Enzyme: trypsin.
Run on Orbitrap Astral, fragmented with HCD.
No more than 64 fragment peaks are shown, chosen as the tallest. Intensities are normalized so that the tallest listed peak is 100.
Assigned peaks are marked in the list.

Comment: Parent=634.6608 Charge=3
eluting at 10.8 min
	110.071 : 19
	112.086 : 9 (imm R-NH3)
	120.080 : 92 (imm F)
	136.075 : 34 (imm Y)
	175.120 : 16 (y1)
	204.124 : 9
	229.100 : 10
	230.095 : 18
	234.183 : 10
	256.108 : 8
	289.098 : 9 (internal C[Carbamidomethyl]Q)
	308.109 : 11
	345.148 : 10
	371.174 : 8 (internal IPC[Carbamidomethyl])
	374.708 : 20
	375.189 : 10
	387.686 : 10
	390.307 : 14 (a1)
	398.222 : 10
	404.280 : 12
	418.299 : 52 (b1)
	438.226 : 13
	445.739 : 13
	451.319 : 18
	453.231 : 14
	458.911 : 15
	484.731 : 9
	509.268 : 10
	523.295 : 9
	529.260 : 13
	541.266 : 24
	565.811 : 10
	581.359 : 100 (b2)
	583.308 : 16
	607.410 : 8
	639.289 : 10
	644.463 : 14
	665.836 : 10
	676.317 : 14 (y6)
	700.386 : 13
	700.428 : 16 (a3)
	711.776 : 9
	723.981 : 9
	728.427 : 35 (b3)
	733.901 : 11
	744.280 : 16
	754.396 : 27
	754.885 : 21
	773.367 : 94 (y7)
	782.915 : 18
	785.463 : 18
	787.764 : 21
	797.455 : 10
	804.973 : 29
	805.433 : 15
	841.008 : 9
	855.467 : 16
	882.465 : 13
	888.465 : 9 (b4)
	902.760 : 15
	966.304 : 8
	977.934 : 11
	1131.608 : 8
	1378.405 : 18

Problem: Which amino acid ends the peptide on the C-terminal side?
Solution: Arginine, symbol R.

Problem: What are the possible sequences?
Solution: [TMTpro]-IYFC[Carbamidomethyl]QIPC[Carbamidomethyl]LNGGR
Match probability: 99%
Next best: none close

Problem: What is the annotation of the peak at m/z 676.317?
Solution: The peak at m/z 676.317 is y6: the last 6 residues (CLNGGR), charge 1+.

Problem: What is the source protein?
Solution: Latent-transforming growth factor beta-binding protein 2 (LTBP2, Q14767), residues 397 to 409.

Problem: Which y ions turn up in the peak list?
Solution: y1, y6 and y7.

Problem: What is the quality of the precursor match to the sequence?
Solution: Theory gives m/z 634.6610; the error is then -0.4 ppm.